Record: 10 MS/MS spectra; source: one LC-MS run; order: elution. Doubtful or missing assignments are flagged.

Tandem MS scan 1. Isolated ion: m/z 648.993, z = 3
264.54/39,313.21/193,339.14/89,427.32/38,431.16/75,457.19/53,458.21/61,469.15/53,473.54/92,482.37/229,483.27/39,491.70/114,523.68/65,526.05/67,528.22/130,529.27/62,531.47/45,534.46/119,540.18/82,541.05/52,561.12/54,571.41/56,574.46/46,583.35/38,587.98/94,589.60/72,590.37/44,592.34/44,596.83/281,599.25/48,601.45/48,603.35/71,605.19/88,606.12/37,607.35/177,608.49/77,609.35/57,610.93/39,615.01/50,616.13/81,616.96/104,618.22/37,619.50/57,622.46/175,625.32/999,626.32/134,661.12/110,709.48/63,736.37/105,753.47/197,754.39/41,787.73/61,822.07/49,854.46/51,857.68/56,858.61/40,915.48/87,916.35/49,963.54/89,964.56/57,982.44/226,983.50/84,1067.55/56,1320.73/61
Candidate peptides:
1. RSAAAADGGD[Dehydrated]QPLQPPGAAGR [0.70]
2. RSAAAAD[Dehydrated]GGDQPLQPPGAAGR [0.10]
Observed mass: 1943.957 Da
Identified fragments under the best match: 625.32 y7; 596.83 b13^2; 482.37 y10^2; 982.44 b11; 753.47 y8; 313.21 y7^2 or b7-H2O^2; 607.35 y7-H2O; 528.22 y6 or b6; 491.70 b11^2; 661.12 b14^2; 587.98 b13-H2O^2; 963.54 y10; 983.50 b11 13C; 540.18 b12^2; 608.49 y7-H2O 13C; 431.16 y5; 1320.73 b14; 964.56 y10 13C; 457.19 b5; 854.46 b10; 822.07 b18^2; 754.39 y8 13C

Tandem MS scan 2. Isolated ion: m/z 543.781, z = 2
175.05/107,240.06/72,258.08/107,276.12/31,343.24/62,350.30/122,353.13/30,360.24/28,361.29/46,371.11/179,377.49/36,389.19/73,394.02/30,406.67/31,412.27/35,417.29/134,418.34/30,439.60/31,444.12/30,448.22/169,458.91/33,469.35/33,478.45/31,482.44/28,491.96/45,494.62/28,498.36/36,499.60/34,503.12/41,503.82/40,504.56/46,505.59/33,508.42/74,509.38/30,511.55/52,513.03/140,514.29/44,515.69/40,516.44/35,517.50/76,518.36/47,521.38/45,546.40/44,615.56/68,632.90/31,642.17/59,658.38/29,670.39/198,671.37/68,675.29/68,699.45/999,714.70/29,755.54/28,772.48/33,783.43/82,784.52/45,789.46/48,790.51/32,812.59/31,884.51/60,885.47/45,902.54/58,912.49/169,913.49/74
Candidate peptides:
1. [Formyl]-RLNEELER [0.85]
PTMs: formylation on the N-terminus; Observed mass: 1085.547 Da; Order not shown by the fragments: none
Identified fragments: 670.39 b5; 912.49 b7; 417.29 y3; 175.05 y1; 783.43 b6; 913.49 b7 13C; 671.37 b5 13C; 675.29 y5; 902.54 y7; 789.46 y6; 784.52 b6 13C; 546.40 y4; 412.27 b3; 790.51 y6 13C; 418.34 y3 13C; 658.38 y5-NH3

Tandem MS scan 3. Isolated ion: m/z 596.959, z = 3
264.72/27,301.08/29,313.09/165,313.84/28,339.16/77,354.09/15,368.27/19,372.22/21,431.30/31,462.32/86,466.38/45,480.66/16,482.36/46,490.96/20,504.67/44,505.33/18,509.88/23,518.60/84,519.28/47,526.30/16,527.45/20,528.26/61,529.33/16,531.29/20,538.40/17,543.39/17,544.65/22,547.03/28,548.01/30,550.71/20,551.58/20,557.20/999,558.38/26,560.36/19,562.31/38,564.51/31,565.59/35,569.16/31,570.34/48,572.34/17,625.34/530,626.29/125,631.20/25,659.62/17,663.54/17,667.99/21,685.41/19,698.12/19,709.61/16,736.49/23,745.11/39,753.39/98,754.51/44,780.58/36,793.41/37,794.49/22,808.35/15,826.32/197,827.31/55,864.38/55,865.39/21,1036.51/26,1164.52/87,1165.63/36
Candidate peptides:
1. SAAAADGGD[Dehydrated]QPLQPPGAAGR [0.50]
2. SAAAAD[Dehydrated]GGDQPLQPPGAAGR [0.40]
Observed mass: 1787.855 Da
Identified fragments under the best match: 625.34 y7; 826.32 b10; 313.09 y7^2; 626.29 y7 13C; 753.39 y8; 1164.52 b13; 462.32 b11^2; 518.60 b12^2; 528.26 y6; 827.31 b10 13C; 482.36 y10^2; 754.51 y8 13C; 780.58 y17^2; 1165.63 b13 13C; 431.30 y5; 264.72 y6^2; 1036.51 b12; 372.22 b5; 529.33 y6 13C

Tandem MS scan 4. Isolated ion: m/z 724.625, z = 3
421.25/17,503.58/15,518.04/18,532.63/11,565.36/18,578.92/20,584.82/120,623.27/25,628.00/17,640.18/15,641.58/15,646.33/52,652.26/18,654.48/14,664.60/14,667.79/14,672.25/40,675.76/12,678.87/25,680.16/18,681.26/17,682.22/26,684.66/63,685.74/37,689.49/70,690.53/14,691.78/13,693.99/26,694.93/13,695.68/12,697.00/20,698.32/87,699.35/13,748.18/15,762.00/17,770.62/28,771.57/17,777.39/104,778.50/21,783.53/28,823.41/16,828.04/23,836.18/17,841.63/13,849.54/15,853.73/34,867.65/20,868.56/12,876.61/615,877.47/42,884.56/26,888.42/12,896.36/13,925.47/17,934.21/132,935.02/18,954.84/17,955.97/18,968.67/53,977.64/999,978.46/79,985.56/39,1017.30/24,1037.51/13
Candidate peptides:
1. SMSDPDQDFDKEPDS[Formyl]DSTK [0.30]
2. SMSDPDQDFDKEPDSDS[Formyl]TK [0.30]
3. SMSDPDQDFDKEPDSDST[Formyl]K [0.20]
Observed mass: 2170.853 Da
Identified fragments under the best match: 977.64 y17^2; 876.61 y15^2; 934.21 y16^2; 584.82 y15^3; 777.39 y7; 698.32 b12^2; 770.62 y13^2; 828.04 y14^2; 778.50 y7 13C

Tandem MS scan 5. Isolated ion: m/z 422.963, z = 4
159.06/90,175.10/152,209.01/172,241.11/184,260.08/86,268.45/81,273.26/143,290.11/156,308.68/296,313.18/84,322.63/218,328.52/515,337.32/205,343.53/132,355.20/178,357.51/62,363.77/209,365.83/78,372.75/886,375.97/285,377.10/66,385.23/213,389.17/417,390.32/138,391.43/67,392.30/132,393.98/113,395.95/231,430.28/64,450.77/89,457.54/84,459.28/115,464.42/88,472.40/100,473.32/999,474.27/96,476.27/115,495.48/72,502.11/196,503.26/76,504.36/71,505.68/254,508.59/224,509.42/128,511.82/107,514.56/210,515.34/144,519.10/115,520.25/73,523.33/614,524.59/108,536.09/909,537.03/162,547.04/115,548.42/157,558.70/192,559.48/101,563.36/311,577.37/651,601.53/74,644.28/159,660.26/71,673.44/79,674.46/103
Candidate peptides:
1. [Formyl]-KRYPAWDAHFVDR [0.60]
2. K[Formyl]RYPAWDAHFVDR [0.20]
Observed mass: 1687.823 Da
Identified fragments under the best match: 473.32 b7^2; 536.09 y4; 372.75 y6^2; 577.37 b9^2; 523.33 y8^2; 389.17 y3; 322.63 b5^2; 558.70 y9^2; 537.03 y4 13C; 644.28 b5; 290.11 y2; 175.10 y1; 390.32 y3 13C; 476.27 b3; 159.06 imm(W); 313.18 b2; 673.44 y5; 430.28 y7^2

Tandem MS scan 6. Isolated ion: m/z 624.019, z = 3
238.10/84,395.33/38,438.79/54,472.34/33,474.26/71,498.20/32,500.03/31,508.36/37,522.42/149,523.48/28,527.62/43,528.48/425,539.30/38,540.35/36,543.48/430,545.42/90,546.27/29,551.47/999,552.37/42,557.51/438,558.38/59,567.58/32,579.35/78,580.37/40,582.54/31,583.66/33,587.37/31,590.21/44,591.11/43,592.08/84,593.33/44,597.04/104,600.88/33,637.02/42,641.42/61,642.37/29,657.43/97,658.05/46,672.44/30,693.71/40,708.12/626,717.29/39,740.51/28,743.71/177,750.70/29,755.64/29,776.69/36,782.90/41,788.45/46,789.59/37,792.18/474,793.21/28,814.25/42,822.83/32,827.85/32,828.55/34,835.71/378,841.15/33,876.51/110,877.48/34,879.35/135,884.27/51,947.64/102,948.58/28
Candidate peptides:
1. LSSPATLN[Deamidated]SRVATVSLPR [0.90]
PTMs: deamidation on N8; Observed mass: 1869.035 Da; Order not shown by the fragments: P4-A5, S9-A12, T13-R18
Identified fragments: 708.12 y13^2; 792.18 y15^2; 557.51 y16^3 or b6; 543.48 y10^2; 528.48 y15^3; 835.71 y16^2; 743.71 y14^2 or b15^2; 522.42 y15-H2O^3; 879.35 y17^2; 657.43 y12^2; 592.08 y11-H2O^2; 539.30 b6-H2O; 600.88 y11^2; 672.44 y6

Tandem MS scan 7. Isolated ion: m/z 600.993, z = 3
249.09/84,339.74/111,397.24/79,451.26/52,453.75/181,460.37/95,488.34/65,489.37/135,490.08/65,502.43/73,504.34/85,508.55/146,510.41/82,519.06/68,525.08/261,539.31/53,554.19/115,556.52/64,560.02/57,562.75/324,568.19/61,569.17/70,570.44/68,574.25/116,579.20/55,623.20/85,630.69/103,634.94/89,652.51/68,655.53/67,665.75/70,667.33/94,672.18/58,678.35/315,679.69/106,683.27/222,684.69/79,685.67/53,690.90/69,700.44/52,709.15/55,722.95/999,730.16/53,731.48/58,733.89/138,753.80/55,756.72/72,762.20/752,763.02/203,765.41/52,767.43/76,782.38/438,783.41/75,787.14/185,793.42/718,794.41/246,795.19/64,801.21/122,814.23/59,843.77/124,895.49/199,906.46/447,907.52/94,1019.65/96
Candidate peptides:
1. DIKPDNVLLDVN[Ammonia-loss]GHIR [0.70]
Observed mass: 1799.957 Da
Identified fragments: 722.95 y13^2; 793.42 y7; 906.46 y8; 782.38 b7; 562.75 b10^2 or y15^3; 678.35 y6; 525.08 y14^3; 794.41 y7 13C; 683.27 b6; 895.49 b8; 787.14 y14^2; 453.75 y8^2; 843.77 y15^2; 339.74 y6^2; 1019.65 y9; 907.52 y8 13C; 510.41 y9^2; 397.24 y7^2; 783.41 b7 13C; 569.17 b5; 560.02 y10^2; 579.20 y5; 765.41 b7-NH3

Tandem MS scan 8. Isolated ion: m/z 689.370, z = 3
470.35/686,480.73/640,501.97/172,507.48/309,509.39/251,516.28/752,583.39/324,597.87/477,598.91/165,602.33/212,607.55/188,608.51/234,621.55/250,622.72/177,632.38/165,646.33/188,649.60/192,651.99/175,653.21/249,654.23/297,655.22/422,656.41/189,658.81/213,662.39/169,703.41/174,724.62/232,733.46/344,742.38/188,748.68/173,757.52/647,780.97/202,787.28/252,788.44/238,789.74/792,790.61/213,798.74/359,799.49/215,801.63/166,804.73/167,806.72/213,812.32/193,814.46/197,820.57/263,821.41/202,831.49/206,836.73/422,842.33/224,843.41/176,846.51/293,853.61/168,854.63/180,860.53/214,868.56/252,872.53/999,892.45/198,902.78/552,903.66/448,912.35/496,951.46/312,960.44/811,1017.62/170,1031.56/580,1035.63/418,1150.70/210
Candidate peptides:
1. S[Dehydrated]QVVHVAQEAYDSSLPLIK [0.35]
Observed mass: 2065.088 Da
Identified fragments: 872.53 y8; 960.44 b9 or b18^2; 516.28 b10^2; 470.35 y4; 757.52 y7; 480.73 b9^2; 1031.56 b10; 597.87 b11^2; 655.22 b12^2; 1035.63 y9; 798.74 b15^2; 733.46 b14-H2O^2; 583.39 y5; 507.48 b10-H2O^2; 831.49 b8; 814.46 b8-NH3; 646.33 b12-H2O^2; 742.38 b14^2; 703.41 b7; 632.38 b6

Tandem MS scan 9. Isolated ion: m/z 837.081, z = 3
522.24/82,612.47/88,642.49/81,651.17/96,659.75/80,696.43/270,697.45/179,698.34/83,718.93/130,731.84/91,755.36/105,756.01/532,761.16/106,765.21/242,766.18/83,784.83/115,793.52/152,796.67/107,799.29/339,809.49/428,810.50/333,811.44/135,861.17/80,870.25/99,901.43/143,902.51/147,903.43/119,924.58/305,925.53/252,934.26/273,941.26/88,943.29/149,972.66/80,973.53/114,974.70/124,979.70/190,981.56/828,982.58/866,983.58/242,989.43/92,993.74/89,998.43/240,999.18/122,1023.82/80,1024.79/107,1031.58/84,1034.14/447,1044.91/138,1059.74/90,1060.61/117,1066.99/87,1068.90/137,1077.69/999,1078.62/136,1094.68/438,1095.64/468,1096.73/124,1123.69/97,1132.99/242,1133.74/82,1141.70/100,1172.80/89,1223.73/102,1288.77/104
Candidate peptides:
1. DLQSAEKEEQEKLGDIC[Propionamide]FSLR [0.40]
Observed mass: 2508.221 Da
Identified fragments: 981.56 y8; 756.01 b13-H2O^2; 1094.68 y9; 809.49 y6; 924.58 y7; 696.43 y5; 765.21 b13^2; 793.52 b14^2; 901.43 b8; 522.24 y4

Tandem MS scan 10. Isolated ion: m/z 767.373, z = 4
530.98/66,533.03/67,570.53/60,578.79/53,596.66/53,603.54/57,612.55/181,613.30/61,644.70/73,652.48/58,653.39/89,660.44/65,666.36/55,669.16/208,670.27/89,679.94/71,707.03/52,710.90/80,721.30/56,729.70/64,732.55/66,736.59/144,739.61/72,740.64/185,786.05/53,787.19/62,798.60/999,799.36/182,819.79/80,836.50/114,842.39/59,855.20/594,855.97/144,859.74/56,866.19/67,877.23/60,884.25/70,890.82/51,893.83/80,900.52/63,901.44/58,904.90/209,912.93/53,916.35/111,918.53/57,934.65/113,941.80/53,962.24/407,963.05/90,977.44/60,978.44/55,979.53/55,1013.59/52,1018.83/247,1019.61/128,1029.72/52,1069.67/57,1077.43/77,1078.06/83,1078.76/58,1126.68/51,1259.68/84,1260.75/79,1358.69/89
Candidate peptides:
1. N[Deamidated]DSALSVETLLDVLVC[Carbamidomethyl]LYTEC[Carbamidomethyl]SHSALR [0.80]
Observed mass: 3065.463 Da
Identified fragments: 798.60 y13^2; 855.20 y14^2; 962.24 y16^2; 1018.83 y17^2; 904.90 y15^2; 669.16 y11^2; 612.55 y10^2; 736.59 b14^2; 653.39 y6-NH3; 1358.69 b13; 1259.68 b12; 1260.75 b12 13C; 918.53 b9; 786.05 b15^2; 1013.59 b10-H2O; 1126.68 b11-H2O

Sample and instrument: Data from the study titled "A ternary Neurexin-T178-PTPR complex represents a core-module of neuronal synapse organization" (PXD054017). Species listed for the study: Mus musculus and Rattus norvegicus. The peptides result from digestion with trypsin. Spectra were acquired by CID fragmentation. Low-resolution MS/MS; allow 0.5 m/z on fragment masses.